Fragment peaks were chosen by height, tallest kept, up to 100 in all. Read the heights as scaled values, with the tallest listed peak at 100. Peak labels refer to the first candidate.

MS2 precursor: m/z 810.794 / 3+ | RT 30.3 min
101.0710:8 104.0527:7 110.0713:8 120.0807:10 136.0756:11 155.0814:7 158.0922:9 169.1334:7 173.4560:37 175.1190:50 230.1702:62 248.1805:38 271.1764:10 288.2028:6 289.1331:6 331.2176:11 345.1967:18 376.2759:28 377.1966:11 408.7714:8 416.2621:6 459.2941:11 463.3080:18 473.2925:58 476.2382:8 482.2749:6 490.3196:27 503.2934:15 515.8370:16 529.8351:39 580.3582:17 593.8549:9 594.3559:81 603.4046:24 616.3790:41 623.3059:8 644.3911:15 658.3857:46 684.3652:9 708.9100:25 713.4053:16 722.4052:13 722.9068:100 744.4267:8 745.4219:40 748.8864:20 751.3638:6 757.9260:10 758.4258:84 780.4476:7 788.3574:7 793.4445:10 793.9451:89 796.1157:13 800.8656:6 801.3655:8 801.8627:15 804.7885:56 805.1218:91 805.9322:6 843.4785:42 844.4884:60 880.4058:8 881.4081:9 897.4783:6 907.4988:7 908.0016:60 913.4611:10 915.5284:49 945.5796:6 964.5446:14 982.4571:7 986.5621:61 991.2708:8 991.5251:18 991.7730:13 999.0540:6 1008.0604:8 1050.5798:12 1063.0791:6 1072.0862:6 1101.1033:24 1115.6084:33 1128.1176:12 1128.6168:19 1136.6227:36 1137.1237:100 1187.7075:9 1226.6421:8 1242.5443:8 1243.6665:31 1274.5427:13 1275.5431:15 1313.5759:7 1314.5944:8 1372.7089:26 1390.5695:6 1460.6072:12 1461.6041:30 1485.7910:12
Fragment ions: y1 +R 175.1190; y2 +L 288.2028; y3 +Q 416.2621; y4 +S 503.2934; y5 +L 616.3790; y6 +E 745.4219; y7 +V 844.4884; y8 +A 915.5284; y9 +A 986.5621; y10 +E 1115.6084; y11 +Q 1243.6665; y12 +E 1372.7089; y13 +I 1485.7910; y16^2 +QK(tmt)E 1050.5798; b1 +(tmt)-T 331.2176; b3^2 +QK(tmt) 408.7714; b4 +E 945.5796; b4^2 473.2925; b5^2 +I 529.8351; b6 +E 1187.7075; b6^2 594.3559; b7^2 +Q 658.3857; b8^2 +E 722.9068; b9^2 +A 758.4258; b10^2 +A 793.9451; b11^2 +V 843.4785; b12^2 +E 908.0016; b13^2 +L 964.5446; b14^2 +S 1008.0604; b15^2 +Q 1072.0862; y1-17 158.0922; y2-17 271.1764; y11-17 1226.6421; b14-18^2 999.0540; b15-18^2 1063.0791; p-18^3 804.7885; p-17^3 805.1218; imm(Q) 101.0710; whole tag 230.1702
Top hit: (tmt)-TQK(tmt)EIEQEAAVELSQLR
Reliability: 0.99
Modifications: a TMT 6/10/11-plex tag on the N-terminus and a TMT 6/10/11-plex tag on K3; Chemical formula: C99[13C]8H182N26[15N]2O35; Matched intensity: 60%; Cleavages seen: 15 of 16

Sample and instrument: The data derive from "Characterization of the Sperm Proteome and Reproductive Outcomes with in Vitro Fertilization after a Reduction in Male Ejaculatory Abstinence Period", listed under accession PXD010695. This one is from Homo sapiens. Experimental condition: material: sperm from semen; clinical group: normal. Digestion enzyme: trypsin. The fragmentation method was HCD, and the measurements were made on Orbitrap Fusion.